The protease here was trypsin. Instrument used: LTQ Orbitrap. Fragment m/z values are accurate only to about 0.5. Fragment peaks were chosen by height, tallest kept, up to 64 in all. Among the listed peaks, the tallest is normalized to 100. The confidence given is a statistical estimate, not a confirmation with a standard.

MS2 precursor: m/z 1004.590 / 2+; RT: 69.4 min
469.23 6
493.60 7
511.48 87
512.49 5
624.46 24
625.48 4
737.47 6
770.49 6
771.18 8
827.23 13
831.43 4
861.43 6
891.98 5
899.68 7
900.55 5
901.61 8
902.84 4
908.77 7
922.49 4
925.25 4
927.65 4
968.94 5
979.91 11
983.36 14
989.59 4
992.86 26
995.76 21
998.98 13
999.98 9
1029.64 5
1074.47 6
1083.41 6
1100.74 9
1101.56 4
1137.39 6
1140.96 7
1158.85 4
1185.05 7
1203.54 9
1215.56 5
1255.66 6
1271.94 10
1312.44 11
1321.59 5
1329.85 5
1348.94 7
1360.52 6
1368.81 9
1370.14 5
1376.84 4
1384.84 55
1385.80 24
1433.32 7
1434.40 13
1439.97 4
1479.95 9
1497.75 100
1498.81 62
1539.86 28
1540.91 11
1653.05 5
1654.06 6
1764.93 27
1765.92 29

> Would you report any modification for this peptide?
No modification to report.

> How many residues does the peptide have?
18 amino acid residues.

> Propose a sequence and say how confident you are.
LIELPLTQAEYLLPGLPK
Posterior probability: 0.99

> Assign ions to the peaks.
511.48	y5
624.46	y6
737.47	y7
1029.64	y9
1100.74	y10
1329.85	y12
1539.86	y14
770.49	y14(2+)
1653.05	y15
827.23	y15(2+)
469.23	b4
908.77	b8
1271.94	b11
1384.84	b12
1497.75	b13
1764.93	b16
1479.95	b13-H2O
995.76	prec-H2O(2+)
512.49	y5 iso1
625.48	y6 iso1
1101.56	y10 iso1
1385.80	b12 iso1
1498.81	b13 iso1
1540.91	y14 iso1
1654.06	y15 iso1
1765.92	b16 iso1